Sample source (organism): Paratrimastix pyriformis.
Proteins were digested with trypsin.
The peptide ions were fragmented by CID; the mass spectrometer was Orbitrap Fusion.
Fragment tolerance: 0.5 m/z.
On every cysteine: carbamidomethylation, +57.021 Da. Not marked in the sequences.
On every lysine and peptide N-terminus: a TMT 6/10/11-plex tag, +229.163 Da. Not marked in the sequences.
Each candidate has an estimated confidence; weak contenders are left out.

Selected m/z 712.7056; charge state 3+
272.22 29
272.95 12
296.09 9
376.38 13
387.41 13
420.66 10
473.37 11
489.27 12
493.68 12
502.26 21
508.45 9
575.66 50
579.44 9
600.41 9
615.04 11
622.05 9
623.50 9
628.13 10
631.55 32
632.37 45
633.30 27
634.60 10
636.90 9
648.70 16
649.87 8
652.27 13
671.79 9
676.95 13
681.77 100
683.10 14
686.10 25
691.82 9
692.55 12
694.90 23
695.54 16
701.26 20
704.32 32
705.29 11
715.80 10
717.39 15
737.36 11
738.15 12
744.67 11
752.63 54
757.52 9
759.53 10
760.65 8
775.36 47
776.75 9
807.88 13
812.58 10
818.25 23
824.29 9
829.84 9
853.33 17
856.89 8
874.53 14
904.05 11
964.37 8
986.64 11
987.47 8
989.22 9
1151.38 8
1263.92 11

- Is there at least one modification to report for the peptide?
  No.

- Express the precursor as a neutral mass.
  From (m/z − 1.00728) × 3 we get 2135.095 Da.

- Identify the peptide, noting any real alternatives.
  LLWNTEYLVAAMDDPR (99%)

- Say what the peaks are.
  [(272.22, "y2"), (502.26, "y4"), (575.66, "y10++"), (631.55, "y11-H2O++ or b8++"), (633.30, "y5"), (681.77, "b9++"), (704.32, "y6"), (705.29, "y6 iso1"), (752.63, "b11++"), (775.36, "y7"), (818.25, "b12++"), (874.53, "y8"), (986.64, "b6")]

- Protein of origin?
  TAR RNA loop binding protein (PAPYR_5422, A0ABQ8UJA2), residues 1072 to 1087.

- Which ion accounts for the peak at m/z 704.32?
  The peak at m/z 704.32 is the ion y6, which here means the last 6 residues (AMDDPR), charge 1+.

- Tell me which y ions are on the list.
  y2, y4, y5, y6, y7, y8 and y10.

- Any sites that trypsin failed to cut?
  No, none.